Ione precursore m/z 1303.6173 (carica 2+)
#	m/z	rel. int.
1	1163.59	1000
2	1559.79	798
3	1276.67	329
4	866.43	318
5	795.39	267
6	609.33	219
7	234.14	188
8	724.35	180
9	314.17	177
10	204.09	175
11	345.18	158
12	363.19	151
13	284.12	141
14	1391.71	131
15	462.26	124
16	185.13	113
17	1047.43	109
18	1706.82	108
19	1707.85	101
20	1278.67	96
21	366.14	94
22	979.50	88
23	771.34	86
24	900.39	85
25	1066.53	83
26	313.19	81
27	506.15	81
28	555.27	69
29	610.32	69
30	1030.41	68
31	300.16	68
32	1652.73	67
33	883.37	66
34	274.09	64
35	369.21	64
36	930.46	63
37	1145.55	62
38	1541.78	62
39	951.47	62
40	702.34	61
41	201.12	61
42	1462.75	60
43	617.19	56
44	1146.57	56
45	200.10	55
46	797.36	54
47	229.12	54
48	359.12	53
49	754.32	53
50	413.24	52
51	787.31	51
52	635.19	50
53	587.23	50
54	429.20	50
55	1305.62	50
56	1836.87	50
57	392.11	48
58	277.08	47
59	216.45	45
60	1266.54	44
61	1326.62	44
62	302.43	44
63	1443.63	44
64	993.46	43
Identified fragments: {"234.14": "y2 +SK", "363.19": "y3 +E", "462.26": "y4 +V", "609.33": "y5 +F", "724.35": "y6 +D", "795.39": "y7 +A", "866.43": "y8 +A", "979.50": "y9 +L", "1066.53": "y10 +S", "1163.59": "y11 +P", "1276.67": "y12 +L", "1391.71": "y13 +D", "1462.75": "y14 +A", "1559.79": "y15 +P", "1706.82": "y16 +M(ox)", "185.13": "b2 +IA", "314.17": "b3 +E", "413.24": "b4 +V", "771.34": "b7 +END", "900.39": "b8 +E", "1047.43": "b9 +M(ox)", "1443.63": "b13", "345.18": "y3-H2O", "1146.57": "y11-NH3", "1541.78": "y15-H2O", "754.32": "b7-NH3", "883.37": "b8-NH3", "1030.41": "b9-NH3", "1266.54": "b12-CH4SO", "201.12": "internal SL", "229.12": "internal EV", "277.08": "internal EM(ox)", "284.12": "internal PAD", "300.16": "internal AEV", "359.12": "internal END", "369.21": "internal PSLA", "429.20": "internal AEVE", "506.15": "internal NDEM(ox)", "555.27": "internal PSLAAD"}
Shortlist:
#1 IAEVENDEM(ox)PADLPSLAADFVESK: 99%
Mods: oxidation on M9
Chemical formula: C112H176N26O43S
Mass error: +3.7 ppm
Cleavages seen: 19 of 23
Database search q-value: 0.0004
Measured neutral mass: 2605.220 Da
Residues whose order the peaks leave open: I1-A2, E5-D7, S23-K24

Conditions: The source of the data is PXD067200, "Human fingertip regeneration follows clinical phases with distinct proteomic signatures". Sample: Homo sapiens. Human fingertip amputations were treated with a silicone finger cap with a reservoir from which wound fluid was collected at regular intervals during regeneration. Wound fluid proteomes were profiled by gel-based LC-MS/MS to characterize four clinically defined regeneration phases (coagulation, hypergranulation, proliferation, epithelialization). Each wound fluid sample was separated on a gel and cut into several regions that were measured separately. Conditions of this sample: material: wound fluid; clinical group: fingertip amputation wound; treatment: silicone finger cap. Cleaved with trypsin. Measured on Q Exactive HF.